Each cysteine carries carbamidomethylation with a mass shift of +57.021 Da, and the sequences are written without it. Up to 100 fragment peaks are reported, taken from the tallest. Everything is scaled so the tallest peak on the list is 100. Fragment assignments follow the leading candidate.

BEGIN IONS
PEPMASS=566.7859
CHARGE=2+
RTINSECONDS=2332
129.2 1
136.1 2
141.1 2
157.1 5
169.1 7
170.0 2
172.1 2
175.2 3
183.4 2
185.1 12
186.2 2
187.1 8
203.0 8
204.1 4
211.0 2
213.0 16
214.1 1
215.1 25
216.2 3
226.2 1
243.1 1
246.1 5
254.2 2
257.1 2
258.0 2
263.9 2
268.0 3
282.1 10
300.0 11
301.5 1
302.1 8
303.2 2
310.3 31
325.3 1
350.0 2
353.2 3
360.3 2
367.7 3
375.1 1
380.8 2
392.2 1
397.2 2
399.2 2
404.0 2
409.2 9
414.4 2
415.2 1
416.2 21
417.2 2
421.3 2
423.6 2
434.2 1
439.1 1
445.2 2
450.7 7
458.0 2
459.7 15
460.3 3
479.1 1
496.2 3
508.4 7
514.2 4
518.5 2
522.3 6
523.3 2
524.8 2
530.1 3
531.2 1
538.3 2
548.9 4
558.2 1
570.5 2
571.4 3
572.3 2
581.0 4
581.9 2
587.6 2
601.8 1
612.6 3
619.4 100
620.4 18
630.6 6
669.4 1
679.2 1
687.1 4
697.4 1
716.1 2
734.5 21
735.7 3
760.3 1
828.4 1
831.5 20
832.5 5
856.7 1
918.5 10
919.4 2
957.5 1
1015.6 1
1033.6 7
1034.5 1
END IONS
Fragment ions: y1 (175.2), y2 (246.1), y3 (409.2), y4 (522.3), y5 (619.4), y5++ (310.3), y6 (734.5), y7 (831.5), y7++ (416.2), y8 (918.5), y8++ (459.7), y9 (1033.6), b2 (215.1), b3 (302.1), b5 (514.2), b5-H2O (496.2), a2 (187.1), y4 iso1 (523.3), y5 iso1 (620.4), y6 iso1 (735.7), y7 iso1 (832.5), y8 iso1 (919.4), y9 iso1 (1034.5)
First choice: VDSPDPIYAR
Estimated probability: 99%
Mods: none
Formula: C50H77N13O17
Error: +1.1 ppm
Matched intensity: 60%
Cleavages seen: 9 of 9
Precursor neutral mass: 1131.557 Da
Order not fixed by the main ion series: none

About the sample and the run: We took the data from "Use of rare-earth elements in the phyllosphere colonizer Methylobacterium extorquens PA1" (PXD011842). Material from Methylorubrum extorquens PA1 was analysed. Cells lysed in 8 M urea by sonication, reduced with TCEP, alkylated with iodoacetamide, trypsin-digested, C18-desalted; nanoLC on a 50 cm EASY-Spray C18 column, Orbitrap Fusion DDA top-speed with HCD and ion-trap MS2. Sample conditions: strain: PA1; material: bacterial cells; setting: in planta (Arabidopsis thaliana phyllosphere). Peptides were produced with trypsin as the protease. Note that the data were acquired on Orbitrap Fusion with HCD fragmentation. Expect fragment mass errors of up to 0.5 m/z.